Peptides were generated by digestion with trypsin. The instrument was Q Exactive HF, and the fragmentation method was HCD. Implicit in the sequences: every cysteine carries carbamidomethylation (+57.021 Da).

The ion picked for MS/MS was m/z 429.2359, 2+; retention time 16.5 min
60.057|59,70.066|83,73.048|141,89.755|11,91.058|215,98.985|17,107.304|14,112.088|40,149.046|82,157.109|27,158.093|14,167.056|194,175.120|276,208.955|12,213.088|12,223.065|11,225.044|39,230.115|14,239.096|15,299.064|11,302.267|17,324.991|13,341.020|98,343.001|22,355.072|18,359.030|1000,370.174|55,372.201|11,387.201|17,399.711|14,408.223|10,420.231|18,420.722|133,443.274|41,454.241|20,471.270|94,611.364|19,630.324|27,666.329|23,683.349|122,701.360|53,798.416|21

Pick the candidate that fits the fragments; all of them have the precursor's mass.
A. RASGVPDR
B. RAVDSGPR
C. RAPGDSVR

RASGVPDR, option A. Tally of matched b and y ions: 7 for A, 4 for B and 4 for C.

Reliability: 99%
Peak assignments: immonium P = 70.066; immonium R-NH3 = 112.088; y1-H2O = 157.109; y1-NH3 = 158.093; y1 = 175.120; y3-NH3 = 370.174; b4 = 372.201; y3 = 387.201; precursor-H2O++ = 420.231; precursor-NH3++ = 420.722; a5 = 443.274; b5-NH3 = 454.241; b5 = 471.270; y6 = 630.324; b7-NH3 = 666.329; b7 = 683.349; y7 = 701.360